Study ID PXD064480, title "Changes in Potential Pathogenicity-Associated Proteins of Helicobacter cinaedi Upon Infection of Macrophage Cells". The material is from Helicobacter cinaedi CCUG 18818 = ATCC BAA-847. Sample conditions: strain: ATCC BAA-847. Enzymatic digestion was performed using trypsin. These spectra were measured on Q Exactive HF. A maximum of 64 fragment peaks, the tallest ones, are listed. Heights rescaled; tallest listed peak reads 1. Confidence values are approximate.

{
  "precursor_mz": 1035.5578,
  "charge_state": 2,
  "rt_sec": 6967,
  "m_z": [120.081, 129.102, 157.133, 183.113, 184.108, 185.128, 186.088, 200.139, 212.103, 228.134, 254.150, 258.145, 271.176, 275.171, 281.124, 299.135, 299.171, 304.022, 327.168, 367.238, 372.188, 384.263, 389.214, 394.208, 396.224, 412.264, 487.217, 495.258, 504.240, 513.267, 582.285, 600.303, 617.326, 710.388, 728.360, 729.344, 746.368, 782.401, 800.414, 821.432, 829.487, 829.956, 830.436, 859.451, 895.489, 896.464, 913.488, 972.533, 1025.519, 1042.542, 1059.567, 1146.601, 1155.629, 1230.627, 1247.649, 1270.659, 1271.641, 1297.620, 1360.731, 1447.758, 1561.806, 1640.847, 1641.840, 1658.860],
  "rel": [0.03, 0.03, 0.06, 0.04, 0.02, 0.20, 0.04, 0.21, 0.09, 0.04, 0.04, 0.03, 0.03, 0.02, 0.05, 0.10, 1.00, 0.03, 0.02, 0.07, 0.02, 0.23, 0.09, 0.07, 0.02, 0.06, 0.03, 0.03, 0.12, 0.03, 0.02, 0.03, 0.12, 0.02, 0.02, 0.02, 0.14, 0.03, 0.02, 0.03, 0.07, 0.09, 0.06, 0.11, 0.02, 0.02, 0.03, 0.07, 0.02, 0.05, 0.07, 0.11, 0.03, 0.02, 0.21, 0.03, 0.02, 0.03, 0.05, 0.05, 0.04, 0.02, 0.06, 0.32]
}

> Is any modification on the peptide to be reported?
No, none.

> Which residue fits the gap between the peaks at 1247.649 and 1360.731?
For a gap of 113.082, the match is leucine or isoleucine (L/I), with residue mass 113.084.

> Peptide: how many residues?
It contains 19 residues.

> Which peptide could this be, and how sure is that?
LANIPNSITSSLLEIDNQK (0.99)

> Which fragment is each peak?
b3: 299.171
y15: 1658.860
y11: 1247.649
int(NI-CO): 200.139
b2: 185.128
y6: 746.368
y4: 504.240
y5: 617.326
y7: 859.451
y10: 1146.601
int(PNS): 299.135
int(PN): 212.103
y3: 389.214
y9: 1059.567
y8: 972.533
a2: 157.133
y15-NH3: 1641.840
y13: 1447.758
y9-NH3: 1042.542
int(PNS-H2O): 281.124
y12: 1360.731
int(NI): 228.134
y14: 1561.806
int(AN): 186.088
y1-H2O: 129.102
y5-NH3: 600.303
a3: 271.176
int(PNSIT): 513.267
y4-NH3: 487.217
y2-NH3: 258.145
int(ANIP): 396.224
y15-H2O: 1640.847
y11-NH3: 1230.627
b7: 710.388
y2: 275.171
y6-NH3: 729.344
y3-NH3: 372.188
int(PN-CO): 184.108
y6-H2O: 728.360